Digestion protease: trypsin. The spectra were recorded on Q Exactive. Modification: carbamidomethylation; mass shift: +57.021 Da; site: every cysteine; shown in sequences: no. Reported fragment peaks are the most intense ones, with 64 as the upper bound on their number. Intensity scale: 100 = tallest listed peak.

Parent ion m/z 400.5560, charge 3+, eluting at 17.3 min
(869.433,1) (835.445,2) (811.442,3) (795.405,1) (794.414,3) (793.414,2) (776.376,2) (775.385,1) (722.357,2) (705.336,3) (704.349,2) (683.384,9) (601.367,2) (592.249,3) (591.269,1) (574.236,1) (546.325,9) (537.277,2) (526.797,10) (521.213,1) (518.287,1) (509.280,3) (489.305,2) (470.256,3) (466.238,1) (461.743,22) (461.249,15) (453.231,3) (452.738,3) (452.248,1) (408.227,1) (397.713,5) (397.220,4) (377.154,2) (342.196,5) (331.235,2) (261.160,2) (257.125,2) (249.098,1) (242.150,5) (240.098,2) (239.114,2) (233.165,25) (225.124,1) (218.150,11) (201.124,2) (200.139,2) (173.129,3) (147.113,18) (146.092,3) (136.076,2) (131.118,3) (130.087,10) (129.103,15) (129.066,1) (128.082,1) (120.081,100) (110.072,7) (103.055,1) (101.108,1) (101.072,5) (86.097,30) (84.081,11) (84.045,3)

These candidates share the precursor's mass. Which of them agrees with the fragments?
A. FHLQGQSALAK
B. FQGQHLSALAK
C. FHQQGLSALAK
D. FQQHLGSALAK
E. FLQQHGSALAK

E - FLQQHGSALAK.

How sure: 99%
Fragment matches: 84.05: Imm-Q-NH3, 84.08: Imm-K-NH3, 86.10: Imm-L/I, 101.07: Imm-Q, 101.11: Imm-K, 110.07: Imm-H, 120.08: Imm-F, 129.10: y1-H2O+, 130.09: y1-NH3+, 147.11: y1+, 200.14: y2-H2O+, 201.12: y2-NH3+, 218.15: y2+, 233.17: a2+, 242.15: int LQ, 257.13: int QQ, 261.16: b2+, 331.24: y3+, 342.20: y7++, 397.22: y8-H2O++, 397.71: y8-NH3++, 461.25: y9-H2O++, 461.74: y9-NH3++, 470.26: y9++, 489.31: y5+, 526.80: y10++, 546.33: y6+, 683.38: y7+, 794.41: y8-NH3+, 795.41: y8-NH3+ iso1, 811.44: y8+, 869.43: b8+